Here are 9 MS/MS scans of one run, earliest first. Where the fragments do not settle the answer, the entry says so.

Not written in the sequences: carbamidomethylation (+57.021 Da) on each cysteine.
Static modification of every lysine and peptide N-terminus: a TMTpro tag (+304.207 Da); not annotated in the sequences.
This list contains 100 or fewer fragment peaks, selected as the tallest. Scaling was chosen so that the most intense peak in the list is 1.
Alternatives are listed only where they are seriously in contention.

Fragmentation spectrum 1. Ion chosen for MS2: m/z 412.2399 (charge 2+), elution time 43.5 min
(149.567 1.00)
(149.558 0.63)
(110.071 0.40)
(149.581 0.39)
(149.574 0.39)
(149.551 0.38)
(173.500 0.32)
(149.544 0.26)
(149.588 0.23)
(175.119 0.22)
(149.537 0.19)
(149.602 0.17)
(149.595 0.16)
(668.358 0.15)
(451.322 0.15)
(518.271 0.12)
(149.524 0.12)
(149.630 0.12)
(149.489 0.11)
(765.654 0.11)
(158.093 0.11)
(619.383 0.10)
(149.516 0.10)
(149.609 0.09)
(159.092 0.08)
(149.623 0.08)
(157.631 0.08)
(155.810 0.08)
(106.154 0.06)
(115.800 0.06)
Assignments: no ion series assigned
Best match: not identified

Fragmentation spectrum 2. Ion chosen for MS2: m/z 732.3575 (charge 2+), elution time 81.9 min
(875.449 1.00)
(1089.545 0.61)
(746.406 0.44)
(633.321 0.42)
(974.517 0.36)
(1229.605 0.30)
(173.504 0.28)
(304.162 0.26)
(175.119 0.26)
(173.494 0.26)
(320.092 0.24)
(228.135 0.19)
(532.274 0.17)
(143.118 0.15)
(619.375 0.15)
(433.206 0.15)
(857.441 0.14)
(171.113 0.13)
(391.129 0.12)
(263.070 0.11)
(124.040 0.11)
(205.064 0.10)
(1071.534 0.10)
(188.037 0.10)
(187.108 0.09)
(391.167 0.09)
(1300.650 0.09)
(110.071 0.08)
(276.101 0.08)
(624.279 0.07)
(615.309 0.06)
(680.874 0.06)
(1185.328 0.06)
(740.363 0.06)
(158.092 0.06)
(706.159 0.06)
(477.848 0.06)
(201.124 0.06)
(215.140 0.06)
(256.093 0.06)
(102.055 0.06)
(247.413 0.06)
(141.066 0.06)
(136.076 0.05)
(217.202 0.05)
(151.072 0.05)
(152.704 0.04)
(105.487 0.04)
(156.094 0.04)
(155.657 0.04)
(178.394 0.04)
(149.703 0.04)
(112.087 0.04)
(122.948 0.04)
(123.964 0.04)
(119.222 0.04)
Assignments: no ion series assigned
Best match: no reliable match

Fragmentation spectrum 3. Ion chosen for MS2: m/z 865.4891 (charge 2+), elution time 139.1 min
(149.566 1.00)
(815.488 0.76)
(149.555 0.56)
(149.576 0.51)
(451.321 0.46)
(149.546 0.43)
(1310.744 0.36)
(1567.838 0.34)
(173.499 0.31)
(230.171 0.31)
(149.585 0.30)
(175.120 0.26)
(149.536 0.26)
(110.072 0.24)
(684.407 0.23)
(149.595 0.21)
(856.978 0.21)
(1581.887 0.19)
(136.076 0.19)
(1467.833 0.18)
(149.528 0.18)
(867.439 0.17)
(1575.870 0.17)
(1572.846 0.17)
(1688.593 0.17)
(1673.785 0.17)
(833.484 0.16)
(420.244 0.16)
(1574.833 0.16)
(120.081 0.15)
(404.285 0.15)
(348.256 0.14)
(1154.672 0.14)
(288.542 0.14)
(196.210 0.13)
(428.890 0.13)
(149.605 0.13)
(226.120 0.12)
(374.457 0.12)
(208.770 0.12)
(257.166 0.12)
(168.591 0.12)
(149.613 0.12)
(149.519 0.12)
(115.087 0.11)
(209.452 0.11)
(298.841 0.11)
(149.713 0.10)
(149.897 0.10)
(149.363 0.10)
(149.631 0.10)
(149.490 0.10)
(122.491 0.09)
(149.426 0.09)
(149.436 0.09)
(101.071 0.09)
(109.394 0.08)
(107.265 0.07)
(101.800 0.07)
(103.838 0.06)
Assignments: no ion series assigned
Best match: unidentified

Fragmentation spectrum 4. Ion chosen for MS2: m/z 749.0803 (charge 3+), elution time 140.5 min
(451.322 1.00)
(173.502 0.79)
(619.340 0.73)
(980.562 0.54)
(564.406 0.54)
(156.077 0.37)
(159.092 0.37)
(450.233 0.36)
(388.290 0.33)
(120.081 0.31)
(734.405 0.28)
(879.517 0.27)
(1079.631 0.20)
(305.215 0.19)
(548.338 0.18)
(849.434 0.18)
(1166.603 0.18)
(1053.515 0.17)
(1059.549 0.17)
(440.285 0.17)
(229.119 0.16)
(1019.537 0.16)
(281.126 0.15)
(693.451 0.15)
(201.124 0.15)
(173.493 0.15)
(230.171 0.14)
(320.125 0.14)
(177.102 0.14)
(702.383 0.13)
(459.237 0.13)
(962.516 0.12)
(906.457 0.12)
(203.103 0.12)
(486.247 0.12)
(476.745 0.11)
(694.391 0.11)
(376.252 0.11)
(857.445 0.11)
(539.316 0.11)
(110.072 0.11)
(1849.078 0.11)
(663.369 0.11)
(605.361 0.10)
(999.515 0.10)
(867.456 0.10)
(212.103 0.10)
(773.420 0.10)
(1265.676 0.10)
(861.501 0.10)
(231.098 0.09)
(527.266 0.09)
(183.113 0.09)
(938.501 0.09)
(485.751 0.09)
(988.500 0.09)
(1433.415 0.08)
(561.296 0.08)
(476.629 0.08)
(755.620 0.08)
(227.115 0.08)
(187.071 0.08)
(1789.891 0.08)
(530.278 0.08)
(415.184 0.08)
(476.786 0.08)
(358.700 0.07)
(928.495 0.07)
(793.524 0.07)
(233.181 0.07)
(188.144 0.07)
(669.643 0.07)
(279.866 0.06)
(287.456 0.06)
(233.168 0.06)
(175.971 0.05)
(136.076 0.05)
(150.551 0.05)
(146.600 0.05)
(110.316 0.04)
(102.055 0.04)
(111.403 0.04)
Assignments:
| m/z | ion |
|---|---|
| 451.322 | y1 +K |
| 564.406 | y2 +L |
| 693.451 | y3 +E |
| 1079.631 | y6 +CII |
| 857.445 | y11(2+) |
| 1019.537 | b6 |
| 1166.603 | b7 +M[+15.9949] |
| 102.055 | imm E |
| 305.215 | cleaved tag |
Best match: QVDIMQM[+15.9949]CIIELK
Probability correct: 0.20
Alternative assignments: QVDIM[+15.9949]QMCIIELK (confidence 0.15)
Too few site-determining ions to place the modification firmly.

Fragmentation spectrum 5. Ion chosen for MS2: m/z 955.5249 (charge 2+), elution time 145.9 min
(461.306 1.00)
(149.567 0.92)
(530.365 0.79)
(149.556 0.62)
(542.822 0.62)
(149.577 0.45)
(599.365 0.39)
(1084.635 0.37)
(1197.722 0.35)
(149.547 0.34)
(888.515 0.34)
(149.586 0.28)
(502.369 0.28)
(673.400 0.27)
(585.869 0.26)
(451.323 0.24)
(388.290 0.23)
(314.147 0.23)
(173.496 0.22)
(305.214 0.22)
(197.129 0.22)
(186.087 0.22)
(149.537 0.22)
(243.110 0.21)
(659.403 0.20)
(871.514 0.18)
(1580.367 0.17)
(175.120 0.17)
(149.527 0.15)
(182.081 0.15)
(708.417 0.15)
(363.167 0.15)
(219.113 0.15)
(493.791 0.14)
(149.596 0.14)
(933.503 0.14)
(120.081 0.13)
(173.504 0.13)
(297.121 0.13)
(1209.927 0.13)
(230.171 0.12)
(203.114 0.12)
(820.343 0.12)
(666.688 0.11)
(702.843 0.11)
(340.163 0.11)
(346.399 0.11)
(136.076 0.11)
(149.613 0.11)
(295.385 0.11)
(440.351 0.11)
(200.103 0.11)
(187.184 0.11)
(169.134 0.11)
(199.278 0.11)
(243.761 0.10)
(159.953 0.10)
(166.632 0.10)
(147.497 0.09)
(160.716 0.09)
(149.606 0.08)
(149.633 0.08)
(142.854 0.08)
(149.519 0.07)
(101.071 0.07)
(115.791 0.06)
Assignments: no ion series assigned
Best match: not identified

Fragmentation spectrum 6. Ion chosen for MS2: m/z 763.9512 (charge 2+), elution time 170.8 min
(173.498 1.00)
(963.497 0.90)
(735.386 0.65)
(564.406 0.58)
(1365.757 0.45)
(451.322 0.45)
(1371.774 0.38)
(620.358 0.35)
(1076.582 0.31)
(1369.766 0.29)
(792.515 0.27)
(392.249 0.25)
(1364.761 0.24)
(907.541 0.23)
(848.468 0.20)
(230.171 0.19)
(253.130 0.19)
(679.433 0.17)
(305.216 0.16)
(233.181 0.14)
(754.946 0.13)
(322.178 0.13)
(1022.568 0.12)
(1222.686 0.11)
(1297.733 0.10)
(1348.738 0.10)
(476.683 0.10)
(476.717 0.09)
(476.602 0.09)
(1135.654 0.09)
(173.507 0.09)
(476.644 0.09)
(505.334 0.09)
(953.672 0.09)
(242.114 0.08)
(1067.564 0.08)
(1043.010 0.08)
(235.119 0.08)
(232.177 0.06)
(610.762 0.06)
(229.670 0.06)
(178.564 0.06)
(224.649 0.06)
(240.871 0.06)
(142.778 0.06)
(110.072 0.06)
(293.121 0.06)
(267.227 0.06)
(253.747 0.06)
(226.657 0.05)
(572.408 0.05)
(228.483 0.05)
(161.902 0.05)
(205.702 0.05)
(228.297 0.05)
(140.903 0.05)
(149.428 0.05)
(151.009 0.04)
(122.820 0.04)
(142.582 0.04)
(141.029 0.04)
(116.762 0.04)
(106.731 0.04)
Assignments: no ion series assigned
Best match: no confident match

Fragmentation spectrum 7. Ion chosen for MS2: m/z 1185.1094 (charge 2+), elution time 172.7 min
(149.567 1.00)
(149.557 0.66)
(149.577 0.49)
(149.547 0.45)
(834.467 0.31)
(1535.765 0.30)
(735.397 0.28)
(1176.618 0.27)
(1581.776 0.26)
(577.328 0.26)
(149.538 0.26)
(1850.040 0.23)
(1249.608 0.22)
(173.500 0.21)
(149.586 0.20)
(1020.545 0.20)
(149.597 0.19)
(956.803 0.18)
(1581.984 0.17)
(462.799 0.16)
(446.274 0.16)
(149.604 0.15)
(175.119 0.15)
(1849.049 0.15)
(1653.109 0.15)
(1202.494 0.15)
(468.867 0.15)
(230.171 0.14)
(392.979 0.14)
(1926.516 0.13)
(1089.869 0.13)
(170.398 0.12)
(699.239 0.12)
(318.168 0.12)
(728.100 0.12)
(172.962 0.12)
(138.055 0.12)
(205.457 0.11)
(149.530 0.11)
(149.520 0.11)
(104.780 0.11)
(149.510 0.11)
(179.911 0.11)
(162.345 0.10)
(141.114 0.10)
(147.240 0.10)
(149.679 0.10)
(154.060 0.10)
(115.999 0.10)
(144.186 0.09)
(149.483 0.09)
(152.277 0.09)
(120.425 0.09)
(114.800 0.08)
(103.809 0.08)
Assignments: no ion series assigned
Best match: unassigned
Part of the spectrum fits: GTNTGVWVGVSGSEASEALSR [z=2] - y1 175.119, y4 446.274, b3 577.328, b5 735.397, b6 834.467, b7 1020.545, y13 1249.608

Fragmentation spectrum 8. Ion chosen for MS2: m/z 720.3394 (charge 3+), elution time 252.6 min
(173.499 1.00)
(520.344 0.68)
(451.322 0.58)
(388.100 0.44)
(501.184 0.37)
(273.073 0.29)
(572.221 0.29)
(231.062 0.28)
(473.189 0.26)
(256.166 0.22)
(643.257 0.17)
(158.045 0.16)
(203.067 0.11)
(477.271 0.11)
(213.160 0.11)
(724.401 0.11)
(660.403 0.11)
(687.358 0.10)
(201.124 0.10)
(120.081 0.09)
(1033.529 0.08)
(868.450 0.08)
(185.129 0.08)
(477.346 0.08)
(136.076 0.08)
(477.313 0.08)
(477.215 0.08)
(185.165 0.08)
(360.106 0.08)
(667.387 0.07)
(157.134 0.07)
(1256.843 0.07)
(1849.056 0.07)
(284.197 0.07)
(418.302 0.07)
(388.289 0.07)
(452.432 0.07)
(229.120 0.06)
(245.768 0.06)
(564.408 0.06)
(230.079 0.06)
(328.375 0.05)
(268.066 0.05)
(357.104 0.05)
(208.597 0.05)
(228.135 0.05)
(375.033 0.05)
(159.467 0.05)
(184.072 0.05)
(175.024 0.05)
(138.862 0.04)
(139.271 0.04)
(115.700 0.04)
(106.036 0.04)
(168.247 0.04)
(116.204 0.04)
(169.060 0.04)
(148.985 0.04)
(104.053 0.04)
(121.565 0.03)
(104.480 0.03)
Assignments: no ion series assigned
Best match: no reliable match

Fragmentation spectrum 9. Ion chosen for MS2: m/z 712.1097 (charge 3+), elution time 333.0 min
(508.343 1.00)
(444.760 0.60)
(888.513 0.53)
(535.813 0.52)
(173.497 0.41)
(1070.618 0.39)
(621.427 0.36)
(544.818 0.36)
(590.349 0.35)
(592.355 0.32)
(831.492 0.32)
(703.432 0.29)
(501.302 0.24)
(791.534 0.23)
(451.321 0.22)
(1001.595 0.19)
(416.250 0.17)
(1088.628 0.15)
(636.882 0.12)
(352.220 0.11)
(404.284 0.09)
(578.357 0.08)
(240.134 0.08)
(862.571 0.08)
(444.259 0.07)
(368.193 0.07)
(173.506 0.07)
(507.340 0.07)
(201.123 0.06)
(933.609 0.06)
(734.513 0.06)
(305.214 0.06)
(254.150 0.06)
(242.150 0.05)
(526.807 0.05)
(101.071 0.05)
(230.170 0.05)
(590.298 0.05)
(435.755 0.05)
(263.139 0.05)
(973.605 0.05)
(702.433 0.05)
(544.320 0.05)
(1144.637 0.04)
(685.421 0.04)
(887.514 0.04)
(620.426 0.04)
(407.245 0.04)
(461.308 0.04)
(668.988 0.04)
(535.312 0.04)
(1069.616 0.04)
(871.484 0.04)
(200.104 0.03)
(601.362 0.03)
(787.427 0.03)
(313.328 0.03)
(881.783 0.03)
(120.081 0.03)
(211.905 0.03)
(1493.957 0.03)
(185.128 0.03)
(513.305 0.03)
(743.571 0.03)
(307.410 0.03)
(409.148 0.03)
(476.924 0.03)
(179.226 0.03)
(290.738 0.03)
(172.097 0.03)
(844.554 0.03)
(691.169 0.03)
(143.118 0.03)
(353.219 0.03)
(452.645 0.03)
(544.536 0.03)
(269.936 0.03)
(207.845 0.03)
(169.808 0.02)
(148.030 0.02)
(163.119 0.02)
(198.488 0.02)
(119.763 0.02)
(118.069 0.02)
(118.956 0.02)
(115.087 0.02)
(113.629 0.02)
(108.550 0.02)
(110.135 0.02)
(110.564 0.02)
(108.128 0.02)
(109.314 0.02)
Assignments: no ion series assigned
Best match: not identified

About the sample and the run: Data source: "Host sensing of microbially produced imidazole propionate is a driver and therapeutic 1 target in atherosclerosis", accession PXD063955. Sample from Mus musculus. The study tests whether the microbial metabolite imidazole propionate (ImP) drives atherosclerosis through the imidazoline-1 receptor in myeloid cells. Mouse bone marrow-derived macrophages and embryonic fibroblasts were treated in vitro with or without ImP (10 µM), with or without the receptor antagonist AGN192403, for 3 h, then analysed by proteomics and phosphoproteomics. Proteins were digested with trypsin. The measurements used Orbitrap Fusion as the mass spectrometer and HCD for fragmentation.